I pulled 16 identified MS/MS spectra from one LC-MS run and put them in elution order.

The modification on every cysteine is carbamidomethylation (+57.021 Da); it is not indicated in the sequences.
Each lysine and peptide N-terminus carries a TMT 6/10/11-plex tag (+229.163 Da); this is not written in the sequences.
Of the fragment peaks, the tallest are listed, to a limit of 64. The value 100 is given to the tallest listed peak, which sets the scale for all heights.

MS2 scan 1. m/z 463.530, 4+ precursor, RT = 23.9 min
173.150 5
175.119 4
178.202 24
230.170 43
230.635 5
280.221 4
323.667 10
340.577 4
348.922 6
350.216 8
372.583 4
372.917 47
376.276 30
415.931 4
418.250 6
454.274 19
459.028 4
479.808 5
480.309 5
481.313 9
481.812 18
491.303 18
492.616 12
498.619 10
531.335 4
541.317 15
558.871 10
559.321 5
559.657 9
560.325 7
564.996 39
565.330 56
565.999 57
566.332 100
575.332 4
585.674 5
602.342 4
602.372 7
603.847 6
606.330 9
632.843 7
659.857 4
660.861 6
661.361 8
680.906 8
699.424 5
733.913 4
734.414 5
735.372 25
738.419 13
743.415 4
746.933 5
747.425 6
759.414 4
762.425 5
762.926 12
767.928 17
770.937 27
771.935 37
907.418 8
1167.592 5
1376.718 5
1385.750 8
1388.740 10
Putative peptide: KKGDEDDK
Certainty: 99%
Competing matches: none close
Annotated peaks:
230.170,intact tag
372.917,b4+++
376.276,y1
415.931,b5+++
454.274,b6+++
459.028,parent-H2O++++
491.303,y2
492.616,b7+++
558.871,b4++
606.330,y3
632.843,y7++
680.906,b6++
735.372,y4
738.419,b7++
907.418,y6

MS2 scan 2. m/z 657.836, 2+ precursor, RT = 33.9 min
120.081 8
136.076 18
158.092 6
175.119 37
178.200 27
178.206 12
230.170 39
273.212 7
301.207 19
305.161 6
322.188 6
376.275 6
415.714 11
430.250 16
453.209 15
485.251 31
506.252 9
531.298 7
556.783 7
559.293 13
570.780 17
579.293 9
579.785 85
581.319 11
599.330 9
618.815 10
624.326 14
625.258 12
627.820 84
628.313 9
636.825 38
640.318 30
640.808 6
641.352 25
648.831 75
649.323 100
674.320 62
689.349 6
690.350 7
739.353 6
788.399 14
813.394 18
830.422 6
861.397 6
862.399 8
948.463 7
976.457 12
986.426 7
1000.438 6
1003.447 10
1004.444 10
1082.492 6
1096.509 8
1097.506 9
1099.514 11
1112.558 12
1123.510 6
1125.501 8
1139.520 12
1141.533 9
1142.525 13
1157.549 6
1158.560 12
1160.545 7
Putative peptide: AEEDRYFR
Certainty: 99%
Competing matches: none close
Annotated peaks:
120.081,imm F
136.076,imm Y
158.092,y1-NH3
175.119,y1
230.170,intact tag
273.212,a1
301.207,b1
305.161,y2-NH3
322.188,y2
415.714,b5++
430.250,b2
485.251,y3
531.298,a3
559.293,b3
570.780,b7++
624.326,y4-NH3
641.352,y4
648.831,parent-H2O++
649.323,parent-NH3++
674.320,b4
739.353,y5-NH3
813.394,b5-NH3
830.422,b5
976.457,b6-NH3

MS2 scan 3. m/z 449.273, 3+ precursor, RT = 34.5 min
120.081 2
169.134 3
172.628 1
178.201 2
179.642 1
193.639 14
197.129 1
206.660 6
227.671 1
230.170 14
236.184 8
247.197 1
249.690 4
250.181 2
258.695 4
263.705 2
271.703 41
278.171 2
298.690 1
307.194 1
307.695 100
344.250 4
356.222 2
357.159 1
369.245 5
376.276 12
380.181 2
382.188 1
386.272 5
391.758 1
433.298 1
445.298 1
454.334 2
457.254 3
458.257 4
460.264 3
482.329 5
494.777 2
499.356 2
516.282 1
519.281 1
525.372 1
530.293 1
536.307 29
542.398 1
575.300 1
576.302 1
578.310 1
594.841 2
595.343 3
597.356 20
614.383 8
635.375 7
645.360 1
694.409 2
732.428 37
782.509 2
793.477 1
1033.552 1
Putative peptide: RIDPVCK
Certainty: 99%
Competing matches: none close
Annotated peaks:
169.134,internal PV-CO
193.639,b1++
197.129,internal PV
230.170,intact tag
250.181,b2++
298.690,b3-H2O++
307.695,b3++
356.222,b4++
357.159,internal PVC
376.276,y1
386.272,b1
482.329,b2-NH3
499.356,b2
519.281,y2-NH3
536.307,y2
597.356,b3-NH3
614.383,b3
635.375,y3
694.409,b4-NH3
732.428,y4
793.477,b5-NH3

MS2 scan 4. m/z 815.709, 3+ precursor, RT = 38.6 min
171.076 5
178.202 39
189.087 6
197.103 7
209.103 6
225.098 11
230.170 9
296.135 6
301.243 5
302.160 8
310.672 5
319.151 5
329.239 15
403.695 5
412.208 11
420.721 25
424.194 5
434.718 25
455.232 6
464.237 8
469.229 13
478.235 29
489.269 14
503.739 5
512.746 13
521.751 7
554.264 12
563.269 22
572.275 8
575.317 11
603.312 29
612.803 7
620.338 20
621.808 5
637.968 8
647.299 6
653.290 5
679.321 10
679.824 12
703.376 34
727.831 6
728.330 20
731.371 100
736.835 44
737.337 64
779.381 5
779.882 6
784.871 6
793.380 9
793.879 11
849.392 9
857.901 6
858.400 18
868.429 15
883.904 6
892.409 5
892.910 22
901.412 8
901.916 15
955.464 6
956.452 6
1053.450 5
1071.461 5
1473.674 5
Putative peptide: VCNQHSSTVDDIESHAQTST
Certainty: 99%
Competing matches: none close
Annotated peaks:
189.087,y2-H2O
197.103,internal HS-CO
209.103,internal HA
225.098,internal HS
230.170,intact tag
296.135,internal SHA
301.243,a1
329.239,b1
424.194,internal SHAQ
434.718,b5++
469.229,b6-H2O++
478.235,b6++
489.269,b2
512.746,b7-H2O++
521.751,b7++
563.269,b8-H2O++
572.275,b8++
575.317,a3
603.312,b3
612.803,b9-H2O++
621.808,b9++
679.321,b10++
679.824,b10++ iso1
703.376,a4
727.831,b11-H2O++
731.371,b4
736.835,b11++
737.337,b11++ iso1
784.871,b12-NH3++
793.380,b12++
793.879,b12++ iso1
849.392,b13-NH3++
857.901,b13++
868.429,b5
892.409,b14-H2O++
901.412,b14++
901.916,b14++ iso1
955.464,b6
1071.461,y10-NH3

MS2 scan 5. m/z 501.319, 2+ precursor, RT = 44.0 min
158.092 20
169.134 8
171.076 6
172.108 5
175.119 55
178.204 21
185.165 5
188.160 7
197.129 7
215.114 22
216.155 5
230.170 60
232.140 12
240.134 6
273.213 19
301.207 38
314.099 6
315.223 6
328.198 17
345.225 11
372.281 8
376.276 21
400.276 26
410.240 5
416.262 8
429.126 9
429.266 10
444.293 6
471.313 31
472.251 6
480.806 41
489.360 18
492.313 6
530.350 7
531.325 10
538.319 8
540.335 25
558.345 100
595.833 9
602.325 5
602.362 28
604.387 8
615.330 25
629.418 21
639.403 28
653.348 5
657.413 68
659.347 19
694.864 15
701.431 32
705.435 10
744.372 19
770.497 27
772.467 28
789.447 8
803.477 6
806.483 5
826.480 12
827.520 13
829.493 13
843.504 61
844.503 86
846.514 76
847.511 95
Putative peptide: AVASVLGR
Certainty: 99%
Competing matches: none close
Annotated peaks:
158.092,y1-NH3
175.119,y1
215.114,y2-NH3
230.170,intact tag
232.140,y2
273.213,a1
301.207,b1
328.198,y3-NH3
345.225,y3
372.281,a2
400.276,b2
444.293,y4
471.313,b3
492.313,parent-H2O++
530.350,a4
531.325,y5
540.335,b4-H2O
558.345,b4
602.362,y6
629.418,a5
639.403,b5-H2O
657.413,b5
701.431,y7
770.497,b6
827.520,b7

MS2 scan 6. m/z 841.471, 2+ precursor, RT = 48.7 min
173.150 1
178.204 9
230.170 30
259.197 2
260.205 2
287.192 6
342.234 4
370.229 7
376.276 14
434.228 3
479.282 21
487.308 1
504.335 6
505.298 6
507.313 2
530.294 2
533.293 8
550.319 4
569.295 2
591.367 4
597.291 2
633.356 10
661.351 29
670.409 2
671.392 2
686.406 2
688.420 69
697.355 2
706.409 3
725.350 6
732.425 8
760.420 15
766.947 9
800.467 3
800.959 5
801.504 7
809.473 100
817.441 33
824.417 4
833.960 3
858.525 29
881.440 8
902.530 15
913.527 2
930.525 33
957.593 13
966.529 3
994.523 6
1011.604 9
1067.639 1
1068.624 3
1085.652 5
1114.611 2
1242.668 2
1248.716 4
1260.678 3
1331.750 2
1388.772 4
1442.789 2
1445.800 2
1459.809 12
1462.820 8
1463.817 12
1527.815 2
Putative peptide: GM(ox)YQVGLPSQK
Certainty: 99%
Competing matches: none close
Annotated peaks:
230.170,intact tag
259.197,a1
287.192,b1
370.229,b2-CH4SO
376.276,y1
434.228,b2
487.308,y2-NH3
504.335,y2
533.293,b3-CH4SO
569.295,a3
591.367,y3
597.291,b3
661.351,b4-CH4SO
670.409,y4-H2O
671.392,y4-NH3
688.420,y4
697.355,a4
725.350,b4
760.420,b5-CH4SO
801.504,y5
809.473,parent-CH4SO++
817.441,b6-CH4SO
824.417,b5
858.525,y6
881.440,b6
930.525,b7-CH4SO
957.593,y7
966.529,a7
994.523,b7
1067.639,y8-H2O
1068.624,y8-NH3
1085.652,y8
1114.611,b9-CH4SO
1242.668,b10-CH4SO
1248.716,y9
1331.750,y10-CH4SO

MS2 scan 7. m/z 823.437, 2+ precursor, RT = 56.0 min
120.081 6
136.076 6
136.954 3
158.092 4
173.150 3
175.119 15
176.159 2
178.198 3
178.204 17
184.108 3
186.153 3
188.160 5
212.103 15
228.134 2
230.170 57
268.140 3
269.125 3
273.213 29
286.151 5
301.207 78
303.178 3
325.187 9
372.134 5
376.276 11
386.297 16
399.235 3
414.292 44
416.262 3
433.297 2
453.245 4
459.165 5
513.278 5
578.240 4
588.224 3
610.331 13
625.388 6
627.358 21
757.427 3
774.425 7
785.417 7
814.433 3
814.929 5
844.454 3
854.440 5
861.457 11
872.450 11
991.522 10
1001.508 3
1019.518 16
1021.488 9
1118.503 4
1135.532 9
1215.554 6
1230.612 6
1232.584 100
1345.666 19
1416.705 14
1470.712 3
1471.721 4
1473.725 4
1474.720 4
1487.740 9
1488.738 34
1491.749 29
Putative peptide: ALPNCSFPNLQR
Certainty: 99%
Competing matches: none close
Annotated peaks:
120.081,imm F
158.092,y1-NH3
175.119,y1
184.108,internal PN-CO
212.103,internal PN
228.134,internal NL
230.170,intact tag
273.213,a1
286.151,y2-NH3
301.207,b1
303.178,y2
325.187,internal LPN
372.134,internal PNC
386.297,a2
399.235,y3-NH3
414.292,b2
416.262,y3
453.245,internal PNLQ
459.165,internal PNCS
513.278,y4-NH3
610.331,y5-NH3
625.388,b4
627.358,y5
757.427,a5
774.425,y6
785.417,b5
814.433,parent-H2O++
814.929,parent-NH3++
844.454,a6
854.440,b6-H2O
861.457,y7
872.450,b6
991.522,a7
1001.508,b7-H2O
1019.518,b7
1021.488,y8
1118.503,y9-NH3
1135.532,y9
1215.554,y10-NH3
1230.612,b9
1232.584,y10
1345.666,y11

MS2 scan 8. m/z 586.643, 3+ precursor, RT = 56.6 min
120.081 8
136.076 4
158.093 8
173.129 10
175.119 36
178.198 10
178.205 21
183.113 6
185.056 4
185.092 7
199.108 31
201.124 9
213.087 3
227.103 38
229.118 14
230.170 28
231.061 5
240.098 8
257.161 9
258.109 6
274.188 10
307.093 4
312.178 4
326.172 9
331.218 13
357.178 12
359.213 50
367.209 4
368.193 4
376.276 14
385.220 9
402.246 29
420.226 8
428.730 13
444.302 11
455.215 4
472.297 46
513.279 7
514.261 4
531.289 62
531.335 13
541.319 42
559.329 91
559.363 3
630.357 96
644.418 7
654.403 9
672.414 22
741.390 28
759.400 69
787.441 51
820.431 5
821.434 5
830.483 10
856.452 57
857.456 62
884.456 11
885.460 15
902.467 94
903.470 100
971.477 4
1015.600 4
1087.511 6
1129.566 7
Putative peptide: ELSLDDPEVEQVR
Certainty: 99%
Competing matches: none close
Annotated peaks:
158.093,y1-NH3
173.129,internal LS-CO
175.119,y1
183.113,internal LS-H2O
185.092,internal DP-CO
199.108,internal PE-CO
201.124,internal LS
213.087,internal DP
227.103,internal PE
229.118,internal LD
230.170,intact tag
231.061,internal DD
240.098,internal EQ-H2O
257.161,y2-NH3
258.109,internal EQ
274.188,y2
326.172,internal PEV
331.218,a1
357.178,internal VEQ
359.213,b1
385.220,y3-NH3
402.246,y3
428.730,y7++
444.302,a2
455.215,internal PEVE
472.297,b2
513.279,y4-H2O
514.261,y4-NH3
531.289,y4
531.335,a3
541.319,b3-H2O
559.329,b3
630.357,y5
644.418,a4
654.403,b4-H2O
672.414,b4
741.390,y6-H2O
759.400,y6
787.441,b5
856.452,y7
857.456,y7 iso1
884.456,b6-H2O
902.467,b6
903.470,b6 iso1
971.477,y8

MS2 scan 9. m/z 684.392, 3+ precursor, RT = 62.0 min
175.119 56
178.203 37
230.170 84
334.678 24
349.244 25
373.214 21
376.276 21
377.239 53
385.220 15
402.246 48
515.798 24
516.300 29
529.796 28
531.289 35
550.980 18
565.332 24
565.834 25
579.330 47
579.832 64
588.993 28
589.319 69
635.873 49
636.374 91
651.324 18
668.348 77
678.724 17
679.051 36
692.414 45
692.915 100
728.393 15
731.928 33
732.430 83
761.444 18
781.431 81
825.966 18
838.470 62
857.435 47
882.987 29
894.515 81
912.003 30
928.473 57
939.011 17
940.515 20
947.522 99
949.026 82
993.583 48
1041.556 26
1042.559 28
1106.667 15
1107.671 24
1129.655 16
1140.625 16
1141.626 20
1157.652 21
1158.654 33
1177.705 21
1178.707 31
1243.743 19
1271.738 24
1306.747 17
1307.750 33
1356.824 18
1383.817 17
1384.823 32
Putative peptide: FPDREALVILHENIR
Certainty: 99%
Competing matches: none close
Annotated peaks:
175.119,y1
230.170,intact tag
334.678,y5++
349.244,a1
373.214,b4++
377.239,b1
385.220,y3-NH3
402.246,y3
529.796,b7++
531.289,y4
579.330,b8++
579.832,b8++ iso1
589.319,b3
635.873,b9++
651.324,y5-NH3
668.348,y5
692.414,b10++
728.393,b4-NH3
731.928,y12++
781.431,y6
857.435,b5-NH3
894.515,y7
928.473,b6-NH3
993.583,y8
1041.556,b7-NH3
1042.559,b7-NH3 iso1
1106.667,y9
1129.655,a8
1140.625,b8-NH3
1141.626,b8-NH3 iso1
1157.652,b8
1177.705,y10
1306.747,y11
1383.817,b10

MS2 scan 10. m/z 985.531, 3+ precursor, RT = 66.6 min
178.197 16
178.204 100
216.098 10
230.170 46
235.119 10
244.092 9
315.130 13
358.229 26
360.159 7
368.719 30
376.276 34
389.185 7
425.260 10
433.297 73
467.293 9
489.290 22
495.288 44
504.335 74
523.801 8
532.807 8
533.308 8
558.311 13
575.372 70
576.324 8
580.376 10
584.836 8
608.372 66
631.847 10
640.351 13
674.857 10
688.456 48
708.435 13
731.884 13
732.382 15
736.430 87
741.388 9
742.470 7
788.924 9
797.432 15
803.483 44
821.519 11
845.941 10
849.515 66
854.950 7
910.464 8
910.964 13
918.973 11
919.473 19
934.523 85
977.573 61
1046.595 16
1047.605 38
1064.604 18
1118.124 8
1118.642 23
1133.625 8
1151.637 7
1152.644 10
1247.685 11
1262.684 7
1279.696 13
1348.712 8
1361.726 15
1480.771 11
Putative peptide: QHLQIQSSQSNLNEAIMDLAAGK
Certainty: 99%
Competing matches: none close
Annotated peaks:
216.098,internal QS
230.170,intact tag
244.092,internal NE
315.130,internal NEA
358.229,b1
360.159,internal IMD
368.719,b4++
376.276,y1
425.260,b5++
433.297,y2
467.293,a2
489.290,b6++
495.288,b2
504.335,y3
523.801,b7-H2O++
532.807,b7++
533.308,b7++ iso1
575.372,y4
576.324,b8++
580.376,a3
608.372,b3
640.351,b9++
674.857,b10-H2O++
688.456,y5
708.435,a4
731.884,b11-H2O++
732.382,b11-NH3++
736.430,b4
788.924,b12-NH3++
797.432,b12++
803.483,y6
821.519,a5
845.941,b13-NH3++
849.515,b5
910.464,b14-NH3++
910.964,b14-NH3++ iso1
918.973,b14++
919.473,b14++ iso1
934.523,y7
977.573,b6
1046.595,b7-H2O
1047.605,y8
1064.604,b7
1118.642,y9
1133.625,b8-H2O
1151.637,b8
1152.644,b8 iso1
1247.685,y10
1279.696,b9
1348.712,b10-H2O
1361.726,y11
1480.771,b11

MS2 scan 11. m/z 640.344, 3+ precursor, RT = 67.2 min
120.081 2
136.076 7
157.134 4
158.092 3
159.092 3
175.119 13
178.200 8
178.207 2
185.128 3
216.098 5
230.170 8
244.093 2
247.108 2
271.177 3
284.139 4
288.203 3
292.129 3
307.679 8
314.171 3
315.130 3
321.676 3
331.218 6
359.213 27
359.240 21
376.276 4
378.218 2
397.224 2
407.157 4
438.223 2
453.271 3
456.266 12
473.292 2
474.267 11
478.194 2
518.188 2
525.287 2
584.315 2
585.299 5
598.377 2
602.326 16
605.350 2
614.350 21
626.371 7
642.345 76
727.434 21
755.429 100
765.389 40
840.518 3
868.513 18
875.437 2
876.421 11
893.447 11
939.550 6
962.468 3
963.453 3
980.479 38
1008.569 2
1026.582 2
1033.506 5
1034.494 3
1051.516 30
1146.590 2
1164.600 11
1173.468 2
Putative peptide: EPWLLASQYQDAIR
Certainty: 99%
Competing matches: none close
Annotated peaks:
136.076,imm Y
157.134,internal LA-CO
158.092,y1-NH3
159.092,imm W
175.119,y1
185.128,internal LA
216.098,internal SQ
230.170,intact tag
244.093,internal QD
271.177,y2-NH3
284.139,internal PW
288.203,y2
292.129,internal QY
315.130,internal QDA
331.218,a1
359.213,b1
359.240,y3
397.224,internal PWL
407.157,internal YQD
438.223,y7-H2O++
456.266,b2
474.267,y4
478.194,internal YQDA
584.315,y5-H2O
585.299,y5-NH3
602.326,y5
614.350,a3
642.345,b3
727.434,a4
755.429,b4
765.389,y6
840.518,a5
868.513,b5
875.437,y7-H2O
876.421,y7-NH3
893.447,y7
939.550,b6
962.468,y8-H2O
963.453,y8-NH3
980.479,y8
1008.569,b7-H2O
1026.582,b7
1033.506,y9-H2O
1034.494,y9-NH3
1051.516,y9
1146.590,y10-H2O
1164.600,y10

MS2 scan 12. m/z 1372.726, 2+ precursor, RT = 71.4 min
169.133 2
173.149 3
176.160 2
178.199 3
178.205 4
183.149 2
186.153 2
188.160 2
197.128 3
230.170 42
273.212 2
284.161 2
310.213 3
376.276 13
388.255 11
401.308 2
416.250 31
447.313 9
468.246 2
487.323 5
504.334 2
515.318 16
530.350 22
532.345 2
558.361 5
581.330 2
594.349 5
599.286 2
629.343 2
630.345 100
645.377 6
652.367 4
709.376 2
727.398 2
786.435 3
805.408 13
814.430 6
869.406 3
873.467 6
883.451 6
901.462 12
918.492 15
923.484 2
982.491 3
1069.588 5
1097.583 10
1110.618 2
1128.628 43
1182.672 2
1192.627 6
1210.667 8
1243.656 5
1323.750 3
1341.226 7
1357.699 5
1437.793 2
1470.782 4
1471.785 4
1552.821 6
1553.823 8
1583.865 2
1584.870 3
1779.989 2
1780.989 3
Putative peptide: WVDPSSPVLLNDPILCDM(ox)AK
Certainty: 99%
Competing matches: none close
Annotated peaks:
169.133,internal PV-CO
197.128,internal PV
230.170,intact tag
284.161,internal SPV
310.213,internal PVL
376.276,y1
388.255,a1
416.250,b1
447.313,y2
468.246,internal PSSPV
487.323,a2
515.318,b2
530.350,y3-CH4SO
581.330,internal PSSPVL
594.349,y3
599.286,internal PILCD
630.345,b3
645.377,y4-CH4SO
652.367,internal PVLLND
709.376,y4
727.398,b4
786.435,a5
805.408,y5-CH4SO
814.430,b5
869.406,y5
873.467,a6
883.451,b6-H2O
901.462,b6
918.492,y6-CH4SO
982.491,y6
1069.588,a8
1097.583,b8
1128.628,y8-CH4SO
1182.672,a9
1192.627,y8
1210.667,b9
1243.656,y9-CH4SO
1323.750,b10
1357.699,y10-CH4SO
1437.793,b11
1470.782,y11-CH4SO
1471.785,y11-CH4SO iso1
1552.821,b12
1553.823,b12 iso1
1583.865,y12-CH4SO
1584.870,y12-CH4SO iso1
1779.989,y14-CH4SO
1780.989,y14-CH4SO iso1

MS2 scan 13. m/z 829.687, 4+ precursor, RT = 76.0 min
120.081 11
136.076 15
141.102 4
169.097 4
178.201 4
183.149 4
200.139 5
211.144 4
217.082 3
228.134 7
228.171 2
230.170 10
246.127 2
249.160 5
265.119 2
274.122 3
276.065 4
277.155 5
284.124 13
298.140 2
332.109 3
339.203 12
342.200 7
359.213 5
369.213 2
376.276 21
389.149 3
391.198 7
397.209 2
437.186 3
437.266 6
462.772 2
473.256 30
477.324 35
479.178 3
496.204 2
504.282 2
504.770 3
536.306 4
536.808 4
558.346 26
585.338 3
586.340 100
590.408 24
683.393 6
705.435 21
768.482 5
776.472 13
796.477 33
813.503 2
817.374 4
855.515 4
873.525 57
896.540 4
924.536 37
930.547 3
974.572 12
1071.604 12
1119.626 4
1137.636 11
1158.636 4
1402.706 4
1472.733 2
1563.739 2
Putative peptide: ENIPLQFSEDCLYLNIYTPADLTK
Certainty: 99%
Competing matches: none close
Annotated peaks:
120.081,imm F
136.076,imm Y
141.102,internal PA-CO
169.097,internal PA
183.149,internal IP-CO
200.139,internal NI-CO
211.144,internal IP
217.082,internal SE
228.134,internal NI
230.170,intact tag
246.127,internal CL-CO
249.160,internal LY-CO
265.119,internal YT
274.122,internal CL
276.065,internal DC
277.155,internal LY
284.124,internal PAD
332.109,internal SED
339.203,internal PLQ
359.213,b1
376.276,y1
389.149,internal DCL
391.198,internal YLN
397.209,internal PADL
437.186,internal CLY
437.266,y6++
473.256,b2
477.324,y2
479.178,internal FSED
504.282,internal LYLN
558.346,a3
586.340,b3
590.408,y3
683.393,b4
705.435,y4
768.482,a5
776.472,y5
796.477,b5
855.515,y6-H2O
873.525,y6
896.540,a6
924.536,b6
974.572,y7
1071.604,b7
1119.626,y8-H2O
1137.636,y8
1158.636,b8
1402.706,b10

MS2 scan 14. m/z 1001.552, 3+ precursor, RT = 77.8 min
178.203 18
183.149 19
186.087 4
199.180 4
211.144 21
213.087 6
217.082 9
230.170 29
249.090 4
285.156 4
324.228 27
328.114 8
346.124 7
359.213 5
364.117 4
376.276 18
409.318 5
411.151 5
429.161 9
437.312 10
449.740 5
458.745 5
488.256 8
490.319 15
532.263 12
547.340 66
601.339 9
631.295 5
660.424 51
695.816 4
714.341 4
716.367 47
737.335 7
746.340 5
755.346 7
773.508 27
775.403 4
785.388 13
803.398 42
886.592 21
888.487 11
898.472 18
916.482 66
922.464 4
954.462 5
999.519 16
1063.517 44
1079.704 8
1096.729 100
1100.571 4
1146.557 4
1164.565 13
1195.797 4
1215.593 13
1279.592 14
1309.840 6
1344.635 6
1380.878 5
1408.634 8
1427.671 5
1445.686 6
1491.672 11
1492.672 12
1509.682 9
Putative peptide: EELDSLM(ox)TDETIANVPILILGNK
Certainty: 99%
Competing matches: none close
Annotated peaks:
183.149,internal PI-CO
186.087,internal AN
211.144,internal PI
217.082,internal TD
230.170,intact tag
249.090,internal M(ox)T
285.156,internal ANV
324.228,internal PIL
328.114,internal TDE-H2O
346.124,internal TDE
359.213,b1
364.117,internal M(ox)TD
376.276,y1
437.312,internal PILI
488.256,b2
490.319,y2
547.340,y3
601.339,b3
660.424,y4
716.367,b4
773.508,y5
775.403,a5
785.388,b5-H2O
803.398,b5
886.592,y6
888.487,a6
898.472,b6-H2O
916.482,b6
999.519,b7-CH4SO
1063.517,b7
1079.704,y8-NH3
1096.729,y8
1100.571,b8-CH4SO
1146.557,b8-H2O
1164.565,b8
1195.797,y9
1215.593,b9-CH4SO
1279.592,b9
1309.840,y10
1344.635,b10-CH4SO
1380.878,y11
1408.634,b10
1445.686,b11-CH4SO
1491.672,b11-H2O
1492.672,b11-H2O iso1
1509.682,b11

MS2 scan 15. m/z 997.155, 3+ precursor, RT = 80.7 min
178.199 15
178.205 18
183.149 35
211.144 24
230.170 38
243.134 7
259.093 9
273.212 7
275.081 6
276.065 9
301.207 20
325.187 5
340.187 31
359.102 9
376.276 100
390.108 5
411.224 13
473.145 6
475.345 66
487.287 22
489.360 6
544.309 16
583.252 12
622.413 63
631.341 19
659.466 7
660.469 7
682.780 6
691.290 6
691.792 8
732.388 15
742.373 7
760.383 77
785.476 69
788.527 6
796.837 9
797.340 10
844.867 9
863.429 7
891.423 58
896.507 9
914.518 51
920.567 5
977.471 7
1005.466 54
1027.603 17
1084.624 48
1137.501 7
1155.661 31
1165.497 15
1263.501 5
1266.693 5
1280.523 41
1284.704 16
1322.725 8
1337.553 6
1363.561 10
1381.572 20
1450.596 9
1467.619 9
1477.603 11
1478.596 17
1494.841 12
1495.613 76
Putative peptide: AWGSEMNCDTNPLEAGLEYFVK
Certainty: 99%
Competing matches: none close
Annotated peaks:
183.149,internal PL-CO
211.144,internal PL
230.170,intact tag
243.134,internal LE
273.212,a1
275.081,internal NC
276.065,internal CD
301.207,b1
325.187,internal NPL
340.187,internal PLE
376.276,y1
390.108,internal NCD
411.224,internal PLEA
475.345,y2
487.287,b2
544.309,b3
622.413,y3
631.341,b4
732.388,a5
742.373,b5-H2O
760.383,b5
785.476,y4
863.429,a6
891.423,b6
896.507,y5-H2O
914.518,y5
977.471,a7
1005.466,b7
1027.603,y6
1084.624,y7
1137.501,a8
1155.661,y8
1165.497,b8
1263.501,b9-NH3
1266.693,y9-H2O
1280.523,b9
1284.704,y9
1363.561,b10-H2O
1381.572,b10
1467.619,a11
1477.603,b11-H2O
1478.596,b11-NH3
1494.841,y11
1495.613,b11

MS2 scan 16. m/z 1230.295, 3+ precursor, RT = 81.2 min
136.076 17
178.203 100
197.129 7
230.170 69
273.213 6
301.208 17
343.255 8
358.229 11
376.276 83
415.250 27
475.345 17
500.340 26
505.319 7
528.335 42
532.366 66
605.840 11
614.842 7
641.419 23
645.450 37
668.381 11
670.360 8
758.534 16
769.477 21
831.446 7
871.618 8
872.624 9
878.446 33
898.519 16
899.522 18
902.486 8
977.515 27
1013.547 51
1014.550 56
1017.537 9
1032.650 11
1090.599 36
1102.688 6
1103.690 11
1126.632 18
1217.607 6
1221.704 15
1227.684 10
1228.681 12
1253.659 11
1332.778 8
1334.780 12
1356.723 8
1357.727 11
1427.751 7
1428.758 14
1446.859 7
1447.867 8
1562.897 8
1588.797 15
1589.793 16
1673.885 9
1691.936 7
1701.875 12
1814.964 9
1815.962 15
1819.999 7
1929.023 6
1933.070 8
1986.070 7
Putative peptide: LFSGEDVLYEGDSIVYPVFINEAAYYEK
Certainty: 90%
Competing matches: none close
Annotated peaks:
136.076,imm Y
230.170,intact tag
343.255,b1
376.276,y1
505.319,y2
668.381,y3
831.446,y4
878.446,b6
902.486,y5
977.515,b7
1090.599,b8
1253.659,b9

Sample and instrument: The sample under study is from Mus musculus. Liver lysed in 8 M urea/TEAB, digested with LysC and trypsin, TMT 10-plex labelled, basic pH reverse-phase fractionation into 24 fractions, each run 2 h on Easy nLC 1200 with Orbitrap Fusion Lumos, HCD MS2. Sample conditions: run type: fraction series; material: liver; genotype: Hlcs floxed; time: 24 h fasted; tmt mix: eGFP-injected control and iCre-injected Hlcs liver knockout; fraction: 6. The peptides come from proteins digested with trypsin. These are HCD spectra acquired on Orbitrap Fusion Lumos.